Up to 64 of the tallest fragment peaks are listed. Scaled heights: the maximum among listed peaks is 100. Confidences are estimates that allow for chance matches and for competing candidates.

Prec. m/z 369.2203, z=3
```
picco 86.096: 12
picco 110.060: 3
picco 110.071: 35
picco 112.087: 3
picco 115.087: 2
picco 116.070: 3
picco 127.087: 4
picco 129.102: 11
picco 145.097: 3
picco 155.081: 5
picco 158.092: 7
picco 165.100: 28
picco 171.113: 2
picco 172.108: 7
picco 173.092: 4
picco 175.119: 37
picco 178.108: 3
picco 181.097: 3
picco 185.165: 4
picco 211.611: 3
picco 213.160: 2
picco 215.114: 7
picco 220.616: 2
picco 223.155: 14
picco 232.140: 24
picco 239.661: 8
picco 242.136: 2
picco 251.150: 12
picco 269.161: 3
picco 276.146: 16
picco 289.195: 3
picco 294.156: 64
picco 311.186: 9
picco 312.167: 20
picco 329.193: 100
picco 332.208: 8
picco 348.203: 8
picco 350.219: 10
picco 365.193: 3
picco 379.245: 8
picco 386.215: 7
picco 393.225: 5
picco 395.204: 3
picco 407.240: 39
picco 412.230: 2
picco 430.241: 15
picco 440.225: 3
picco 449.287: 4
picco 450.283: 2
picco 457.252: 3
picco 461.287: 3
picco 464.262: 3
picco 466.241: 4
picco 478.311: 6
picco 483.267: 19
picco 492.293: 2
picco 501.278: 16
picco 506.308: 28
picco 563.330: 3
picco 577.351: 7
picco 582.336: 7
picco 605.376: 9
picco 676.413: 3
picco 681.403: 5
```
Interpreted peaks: 175.119 (y1), 232.140 (y2), 329.193 (y3), 165.100 (y3++), 430.241 (y4), 501.278 (y5), 294.156 (b3), 407.240 (b4), 506.308 (b5), 605.376 (b6), 676.413 (b7), 158.092 (y1-NH3), 215.114 (y2-NH3), 312.167 (y3-NH3), 412.230 (y4-H2O), 483.267 (y5-H2O), 242.136 (y5-H2O++), 582.336 (y6-H2O), 681.403 (y7-H2O), 276.146 (b3-H2O), 129.102 (a2), 379.245 (a4), 478.311 (a5), 127.087 (PG-CO internal), 145.097 (AT-CO internal), 155.081 (PG internal), 171.113 (VA internal), 173.092 (AT internal), 185.165 (IV-CO internal), 213.160 (IV internal), 223.155 (HI-CO internal), 251.150 (HI internal), 350.219 (VHI internal), 449.287 (VHIV internal), 86.096 (immonium L/I), 110.071 (immonium H), 112.087 (immonium R-NH3)
Call: GVHIVVATPGR
Confidence: 0.99
Other contenders: none
Elemental formula: C49H84N16O13
Theoretical neutral mass: 1104.6404 Da
Cleavages seen: 8 of 10
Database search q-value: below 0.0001
Neutral mass: 1104.639 Da
Stretches of unproven order: G1-H3

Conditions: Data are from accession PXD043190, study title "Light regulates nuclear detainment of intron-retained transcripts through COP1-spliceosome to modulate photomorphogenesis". The sample was taken from Arabidopsis thaliana. Sample details: genotype: DCS2 overexpression (YFP tag); treatment: immunoprecipitation bait DCS2 (YFP tag). Digestion enzyme: trypsin. The instrument in this experiment was Orbitrap Fusion; ions were fragmented by HCD.